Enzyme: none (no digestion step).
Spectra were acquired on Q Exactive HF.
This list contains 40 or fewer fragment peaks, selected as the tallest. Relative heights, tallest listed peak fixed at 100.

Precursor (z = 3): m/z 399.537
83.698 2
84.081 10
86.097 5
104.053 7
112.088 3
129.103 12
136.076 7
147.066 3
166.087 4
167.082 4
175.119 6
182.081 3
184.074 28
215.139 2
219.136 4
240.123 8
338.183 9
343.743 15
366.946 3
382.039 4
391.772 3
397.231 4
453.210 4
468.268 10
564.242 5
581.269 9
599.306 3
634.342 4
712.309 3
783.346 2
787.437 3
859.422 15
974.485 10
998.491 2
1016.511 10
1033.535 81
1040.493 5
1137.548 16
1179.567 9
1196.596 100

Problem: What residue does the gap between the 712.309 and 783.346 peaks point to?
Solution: Measured gap 71.037 versus residue mass 71.037: a match to alanine (A).

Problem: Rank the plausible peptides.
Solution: {"RTRAMQDRY": 0.99}

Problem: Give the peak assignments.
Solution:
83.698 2 ?
84.081 10 ?
86.097 5 ?
104.053 7 Imm-M
112.088 3 Imm-R-NH3
129.103 12 ?
136.076 7 Imm-Y
147.066 3 ?
166.087 4 ?
167.082 4 ?
175.119 6 ?
182.081 3 y1
184.074 28 ?
215.139 2 ?
219.136 4 ?
240.123 8 ?
338.183 9 y2
343.743 15 ?
366.946 3 ?
382.039 4 ?
391.772 3 ?
397.231 4 b3-NH3
453.210 4 y3
468.268 10 b4-NH3
564.242 5 y4-NH3
581.269 9 y4
599.306 3 b5-NH3
634.342 4 ?
712.309 3 y5
783.346 2 y6
787.437 3 ?
859.422 15 b7
974.485 10 ?
998.491 2 b8-NH3
1016.511 10 ?
1033.535 81 ?
1040.493 5 y8
1137.548 16 ?
1179.567 9 ?
1196.596 100 precursor

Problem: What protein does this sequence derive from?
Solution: Splicing factor 3A subunit 3 (SF3A3, Q12874), residues 42 to 50.